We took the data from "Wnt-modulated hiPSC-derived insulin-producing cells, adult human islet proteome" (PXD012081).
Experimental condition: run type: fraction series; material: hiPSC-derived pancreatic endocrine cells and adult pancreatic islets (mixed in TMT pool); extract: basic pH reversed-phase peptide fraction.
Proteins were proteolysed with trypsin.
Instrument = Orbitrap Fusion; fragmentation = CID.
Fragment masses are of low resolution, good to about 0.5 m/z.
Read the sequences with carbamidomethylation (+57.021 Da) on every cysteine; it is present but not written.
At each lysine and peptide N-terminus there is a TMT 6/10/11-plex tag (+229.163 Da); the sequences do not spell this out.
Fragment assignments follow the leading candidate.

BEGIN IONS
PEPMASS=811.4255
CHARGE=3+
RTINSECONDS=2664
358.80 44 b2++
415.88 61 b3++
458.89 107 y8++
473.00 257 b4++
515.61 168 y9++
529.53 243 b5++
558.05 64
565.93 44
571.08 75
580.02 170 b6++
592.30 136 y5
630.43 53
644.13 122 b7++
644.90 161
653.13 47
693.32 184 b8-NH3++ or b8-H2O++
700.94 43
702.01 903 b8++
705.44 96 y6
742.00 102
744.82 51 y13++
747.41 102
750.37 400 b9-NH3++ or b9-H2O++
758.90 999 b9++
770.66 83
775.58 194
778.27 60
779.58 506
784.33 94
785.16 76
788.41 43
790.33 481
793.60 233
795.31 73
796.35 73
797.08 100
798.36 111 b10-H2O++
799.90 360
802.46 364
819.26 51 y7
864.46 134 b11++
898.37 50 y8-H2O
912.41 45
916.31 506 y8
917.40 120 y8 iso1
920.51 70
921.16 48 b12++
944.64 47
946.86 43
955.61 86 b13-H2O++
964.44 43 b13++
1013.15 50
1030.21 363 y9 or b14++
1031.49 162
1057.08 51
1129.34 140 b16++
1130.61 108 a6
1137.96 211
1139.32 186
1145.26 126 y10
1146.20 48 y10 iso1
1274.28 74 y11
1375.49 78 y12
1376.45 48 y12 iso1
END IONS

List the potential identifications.
KENNLTEDNPNLSMAQR 99%

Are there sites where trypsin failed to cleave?
Missed after K1; count 1.

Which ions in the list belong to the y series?
y5, y6, y7, y8, y9, y10, y11, y12 and y13.

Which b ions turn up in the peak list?
b2, b3, b4, b5, b6, b7, b8, b9, b11, b12, b13 and b16.

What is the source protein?
Sentrin-specific protease 7 (SENP7, Q9BQF6), residues 815 to 831.